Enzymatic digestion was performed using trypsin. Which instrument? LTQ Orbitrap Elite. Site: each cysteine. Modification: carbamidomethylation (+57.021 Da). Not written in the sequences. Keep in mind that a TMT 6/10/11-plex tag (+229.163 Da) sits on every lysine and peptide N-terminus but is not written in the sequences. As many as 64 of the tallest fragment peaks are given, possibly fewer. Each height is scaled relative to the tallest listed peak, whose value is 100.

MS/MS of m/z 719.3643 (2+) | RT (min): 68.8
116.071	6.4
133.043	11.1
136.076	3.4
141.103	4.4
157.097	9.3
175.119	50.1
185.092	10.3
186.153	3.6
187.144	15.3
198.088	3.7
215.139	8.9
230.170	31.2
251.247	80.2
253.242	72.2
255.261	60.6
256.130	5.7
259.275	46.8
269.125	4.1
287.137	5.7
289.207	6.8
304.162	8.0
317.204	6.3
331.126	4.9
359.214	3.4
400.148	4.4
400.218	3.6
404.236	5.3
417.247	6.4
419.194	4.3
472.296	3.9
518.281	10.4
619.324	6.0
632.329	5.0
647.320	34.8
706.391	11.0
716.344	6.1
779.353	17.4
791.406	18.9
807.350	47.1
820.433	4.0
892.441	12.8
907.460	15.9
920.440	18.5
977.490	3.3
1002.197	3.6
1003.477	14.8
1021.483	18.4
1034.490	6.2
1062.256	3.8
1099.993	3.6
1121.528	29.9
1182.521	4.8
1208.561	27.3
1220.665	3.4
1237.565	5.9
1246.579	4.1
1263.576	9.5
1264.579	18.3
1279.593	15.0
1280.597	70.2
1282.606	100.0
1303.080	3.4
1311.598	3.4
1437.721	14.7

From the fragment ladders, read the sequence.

For the precursor at m/z 719.3643 in charge state 2+, the neutral mass is 1436.714 Da.

y-ion series, C-terminus onward, starting at 19.018 (water plus a proton):
y1 175.119: +156.101 = R
y2 304.162: +129.043 = E
y3 417.247: +113.085 = L/I
y(n) 791.406: +374.159 = a gap (residues unknown)
y(n) 1034.490: +243.084 = maybe D + Q, or E + N, or G + W; order not shown
y(n) 1121.528: +87.038 = S
Subtracting the last y ion from MH+: 316.19 = S with the terminal +229.16

b-ion series, N-terminus onward, starting at 1.007 (a proton):
b1 317.204: +316.197 = S with the terminal +229.16
b2 404.236: +87.032 = S
b3 518.281: +114.045 = N
b4 647.320: +129.039 = E
b5 807.350: +160.030 = C(+57.02)
b6 920.440: +113.090 = L/I
b7 1021.483: +101.043 = T
Gap from the last b ion to MH+ - H2O: 398.23 = a gap (residues unknown)

Matched peptide: SSNECITIER. Calculated mass: 1436.713 Da. The mass differences alone cannot distinguish L from I.

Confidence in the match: 99%
Annotated peaks: 133.04 is immonium C(cam), 175.12 is y1+, 230.17 is tag ion, 287.14 is y2-NH3+, 289.21 is a1+, 304.16 is y2+, 317.20 is b1+, 331.13 is int(SNE), 400.22 is y3-NH3+, 404.24 is b2+, 417.25 is y3+, 518.28 is b3+, 619.32 is a4+, 647.32 is b4+, 779.35 is a5+, 791.41 is y6+, 807.35 is b5+, 892.44 is a6+, 920.44 is b6+, 1003.48 is b7-H2O+, 1021.48 is b7+, 1034.49 is y8+, 1121.53 is y9+, 1246.58 is b9-NH3+, 1437.72 is prec+